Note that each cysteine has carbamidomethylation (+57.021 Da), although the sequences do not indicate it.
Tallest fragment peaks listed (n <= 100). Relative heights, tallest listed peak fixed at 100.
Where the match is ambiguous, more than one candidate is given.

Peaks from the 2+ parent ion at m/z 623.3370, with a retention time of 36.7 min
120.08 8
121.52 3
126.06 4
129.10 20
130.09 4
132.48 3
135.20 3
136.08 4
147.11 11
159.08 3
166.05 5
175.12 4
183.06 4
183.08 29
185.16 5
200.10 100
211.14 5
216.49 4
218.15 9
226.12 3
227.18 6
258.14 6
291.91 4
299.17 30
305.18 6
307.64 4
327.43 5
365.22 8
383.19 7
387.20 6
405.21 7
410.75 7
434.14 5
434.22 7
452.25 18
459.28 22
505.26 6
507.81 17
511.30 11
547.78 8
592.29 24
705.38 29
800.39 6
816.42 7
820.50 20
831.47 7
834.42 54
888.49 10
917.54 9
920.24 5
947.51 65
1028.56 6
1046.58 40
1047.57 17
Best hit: AQVLELSAEASK
How sure: very strong
Lower-ranked matches: none
Share of listed intensity explained: 61%
Source protein: HAUS augmin-like complex subunit 8 (HAUS8, Q9BT25)
Residues: 313-324
Organism: Homo sapiens
Residues whose order the peaks leave open: A1-Q2, A10-S11
Matched peaks: y1-H2O (129.10) | y1-NH3 (130.09) | y1 (147.11) | internal SA (159.08) | b2-NH3 (183.08) | b2 (200.10) | b3 (299.17) | y3 (305.18) | y4 (434.22) | y5 (505.26) | y6 (592.29) | y7 (705.38) | y8-H2O (816.42) | y8 (834.42) | y9 (947.51) | y10-H2O (1028.56) | y10 (1046.58)

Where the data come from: The sample analysed here came from Homo sapiens. Peptide fragmentation: HCD.